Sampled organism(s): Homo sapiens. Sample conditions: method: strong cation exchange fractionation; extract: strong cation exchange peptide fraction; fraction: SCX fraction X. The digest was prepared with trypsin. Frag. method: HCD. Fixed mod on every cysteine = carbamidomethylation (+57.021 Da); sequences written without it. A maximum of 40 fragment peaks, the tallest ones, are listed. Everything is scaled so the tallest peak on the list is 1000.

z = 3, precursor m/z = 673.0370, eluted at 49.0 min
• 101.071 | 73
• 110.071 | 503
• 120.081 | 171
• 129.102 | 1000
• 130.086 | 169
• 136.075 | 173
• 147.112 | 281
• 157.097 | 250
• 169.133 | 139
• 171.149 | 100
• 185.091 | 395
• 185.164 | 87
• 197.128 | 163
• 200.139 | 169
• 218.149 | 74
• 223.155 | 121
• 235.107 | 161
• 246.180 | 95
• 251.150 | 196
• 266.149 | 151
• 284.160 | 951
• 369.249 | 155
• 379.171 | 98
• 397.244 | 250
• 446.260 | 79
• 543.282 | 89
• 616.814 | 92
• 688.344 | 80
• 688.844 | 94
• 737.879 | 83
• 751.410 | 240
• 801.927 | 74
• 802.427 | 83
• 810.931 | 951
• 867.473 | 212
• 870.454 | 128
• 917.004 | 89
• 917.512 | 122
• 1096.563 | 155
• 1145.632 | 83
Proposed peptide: SPVLPSGHHLQIPAHAEVK
ID confidence: 90%
Formula: C91H145N27O25; Mass error: -0.7 ppm; Cleavages seen: 7 of 18; Observed mass: 2016.089 Da; Residues the ladder does not order: S1-P2, P5-I12, P13-H15, A16-E17
Ions assigned: 101.07 = immonium Q; 110.07 = immonium H; 129.10 = y1-H2O+; 130.09 = y1-NH3+; 147.11 = y1+; 157.10 = a2+; 169.13 = int(PV-CO); 185.09 = b2+; 197.13 = int(PV); 223.16 = int(HL-CO); 246.18 = y2+; 251.15 = int(HL); 266.15 = b3-H2O+; 284.16 = b3+; 369.25 = a4+; 379.17 = int(PSGH); 397.24 = b4+; 446.26 = y4+; 751.41 = y7+; 801.93 = y15-H2O++; 802.43 = y15-H2O++ iso1; 810.93 = y15++; 867.47 = y16++; 917.00 = y17++; 917.51 = y17++ iso1